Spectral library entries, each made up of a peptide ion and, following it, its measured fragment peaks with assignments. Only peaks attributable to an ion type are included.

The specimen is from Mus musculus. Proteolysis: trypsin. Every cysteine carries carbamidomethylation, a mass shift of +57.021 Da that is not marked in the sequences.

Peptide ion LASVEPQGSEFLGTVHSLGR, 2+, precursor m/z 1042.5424
157.133 ... 7 "a2+", 159.113 ... 18 "SV-CO internal", 175.119 ... 11 "y1+", 185.128 ... 19 "b2+",
187.107 ... 16 "SV internal", 226.118 ... 22 "PQ internal", 229.118 ... 8 "VE internal", 232.140 ... 20 "y2+",
254.149 ... 34 "b3-H2O+", 272.160 ... 31 "b3+", 283.141 ... 8 "PQG internal", 316.149 ... 14 "SVE internal",
343.234 ... 12 "a4+", 345.224 ... 11 "y3+", 353.218 ... 26 "b4-H2O+", 370.171 ... 7 "PQGS internal",
371.230 ... 7 "b4+", 387.188 ... 16 "ASVE internal", 432.256 ... 32 "y4+", 482.260 ... 11 "b5-H2O+",
499.214 ... 9 "PQGSE internal", 569.315 ... 38 "y5+", 668.384 ... 13 "y6+", 769.436 ... 9 "y7+",
783.905 ... 12 "y15-H2O++", 784.405 ... 15 "y15-H2O++ iso1", 792.908 ... 85 "y15++", 793.409 ... 100 "y15++ iso1",
826.452 ... 53 "y8+", 848.425 ... 13 "y16-H2O++", 848.926 ... 15 "y16-H2O++ iso1", 857.429 ... 6 "y16++",
857.934 ... 7 "y16++ iso1", 939.532 ... 22 "y9+", 1034.028 ... 8 "precursor-NH3++", 1086.605 ... 26 "y10+",
1215.641 ... 12 "y11+", 1302.679 ... 14 "y12+", 1359.703 ... 35 "y13+", 1567.786 ... 9 "y15-NH3+",
1584.811 ... 99 "y15+", 1713.846 ... 10 "y16+", 1714.862 ... 15 "y16+ iso1"
ID confidence: confident, 99%

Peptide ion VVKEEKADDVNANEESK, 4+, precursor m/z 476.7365
102.055 ... 14 "E immonium", 129.102 ... 100 "y1-H2O+", 130.086 ... 18 "y1-NH3+", 147.113 ... 27 "y1+",
171.149 ... 46 "a2+", 199.144 ... 17 "b2+", 216.134 ... 11 "y2-H2O+", 234.145 ... 32 "y2+",
338.839 ... 5 "b9+++", 345.178 ... 17 "y3-H2O+", 363.188 ... 11 "y3+", 450.243 ... 6 "b8++",
458.225 ... 7 "EEKA internal", 474.218 ... 14 "y4-H2O+", 492.227 ... 19 "y4+", 507.758 ... 39 "b9++",
585.324 ... 6 "b5+", 589.244 ... 7 "y5-NH3+", 606.271 ... 22 "y5+", 614.312 ... 5 "b11++",
660.281 ... 6 "y6-NH3+", 677.311 ... 14 "y6+", 774.320 ... 6 "y7-NH3+", 791.356 ... 5 "y7+",
1014.503 ... 6 "b9+"
ID confidence: confident, 99%

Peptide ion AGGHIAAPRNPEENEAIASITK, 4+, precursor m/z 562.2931
102.055 ... 50 "E immonium", 110.071 ... 81 "H immonium", 129.102 ... 48 "y1-H2O+", 130.086 ... 18 "y1-NH3+",
147.113 ... 25 "y1+", 248.160 ... 48 "y2+", 295.152 ... 21 "a4+", 322.188 ... 19 "HIA internal",
323.146 ... 42 "b4+", 408.234 ... 25 "y8-NH3++", 436.229 ... 34 "b5+", 448.277 ... 33 "y4+",
473.254 ... 19 "b10++", 507.270 ... 30 "b6+", 519.313 ... 100 "y5+", 556.957 ... 14 "y15+++",
578.300 ... 39 "b7+", 586.296 ... 44 "b12++", 632.394 ... 70 "y6+", 650.822 ... 44 "b13++",
699.339 ... 15 "b14-NH3++", 703.435 ... 37 "y7+", 707.844 ... 45 "b14++", 772.362 ... 33 "b15++",
807.884 ... 19 "b16++", 808.385 ... 24 "b16++ iso1"
ID confidence: confident, 99%

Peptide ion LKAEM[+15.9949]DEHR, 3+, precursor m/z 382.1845
102.055 ... 25 "E immonium", 110.072 ... 100 "H immonium", 112.087 ... 14 "R-NH3 immonium", 157.108 ... 10 "y1-H2O+",
158.092 ... 8 "y1-NH3+", 175.119 ... 58 "y1+", 212.108 ... 8 "y3-H2O++", 312.179 ... 18 "y2+",
420.186 ... 12 "y7-CH4SO++", 452.181 ... 11 "y7++", 556.247 ... 13 "y4+", 639.285 ... 11 "y5-CH4SO+",
703.278 ... 7 "y5+"
ID confidence: confident, 98%

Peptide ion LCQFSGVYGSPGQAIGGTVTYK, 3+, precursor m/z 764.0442
101.071 ... 23 "Q immonium", 120.081 ... 23 "F immonium", 129.102 ... 41 "y1-H2O+", 130.086 ... 14 "y1-NH3+",
136.076 ... 81 "Y immonium", 147.113 ... 35 "y1+", 155.081 ... 13 "PG internal", 201.123 ... 15 "TV internal",
221.092 ... 8 "YG internal", 274.122 ... 24 "b2+", 283.140 ... 52 "PGQ internal", 289.096 ... 14 "CQ internal",
310.176 ... 17 "y2+", 354.177 ... 28 "PGQA internal", 402.180 ... 19 "b3+", 411.224 ... 29 "y3+",
467.263 ... 9 "PGQAI internal", 549.244 ... 8 "b4+", 587.812 ... 10 "y12-NH3++", 596.321 ... 49 "y12++",
650.352 ... 37 "y6-H2O+", 668.363 ... 21 "y6+", 693.298 ... 9 "b6+", 725.382 ... 100 "y7+",
774.362 ... 10 "b7-H2O+", 775.347 ... 9 "b7-NH3+", 792.368 ... 24 "b7+", 838.469 ... 51 "y8+",
909.504 ... 44 "y9+", 955.440 ... 7 "b8+", 1037.565 ... 8 "y10+", 1094.584 ... 20 "y11+",
1191.635 ... 30 "y12+"
ID confidence: confident, 99%

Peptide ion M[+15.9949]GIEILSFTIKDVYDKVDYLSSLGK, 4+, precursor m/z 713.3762
120.081 ... 100 "F immonium", 129.102 ... 93 "y1-H2O+", 130.086 ... 15 "y1-NH3+", 136.076 ... 36 "Y immonium",
143.118 ... 20 "GI-CO internal", 147.113 ... 25 "y1+", 171.113 ... 14 "GI internal", 177.069 ... 17 "a2+",
186.123 ... 15 "y2-H2O+", 197.128 ... 10 "TI-H2O internal", 199.180 ... 26 "IL-CO internal", 201.123 ... 17 "LS internal",
204.134 ... 66 "y2+", 205.064 ... 50 "b2+", 215.139 ... 47 "TI internal", 227.176 ... 12 "IL internal",
243.133 ... 36 "IE internal", 244.129 ... 15 "KD internal", 254.150 ... 24 "b3-CH4SO+", 290.153 ... 23 "a3+",
317.218 ... 13 "y3+", 318.146 ... 78 "b3+", 404.249 ... 23 "y4+", 447.192 ... 15 "b4+",
491.283 ... 29 "y5+", 555.313 ... 15 "y10++", 604.367 ... 20 "y6+", 697.378 ... 25 "precursor-CH4SO++++",
708.872 ... 12 "precursor-H2O++++", 726.716 ... 15 "y19+++", 743.891 ... 11 "y13++", 764.413 ... 17 "y20+++",
767.428 ... 31 "y7+", 801.404 ... 15 "y14++", 845.122 ... 12 "y22+++", 865.452 ... 21 "y15++",
865.954 ... 25 "y15++ iso1", 882.455 ... 64 "y8+", 921.990 ... 10 "y16++", 963.519 ... 9 "y9-H2O+",
972.517 ... 20 "y17++", 981.522 ... 32 "y9+", 1046.055 ... 13 "y18++", 1089.571 ... 33 "y19++",
1146.118 ... 23 "y20++"
ID confidence: confident, 99%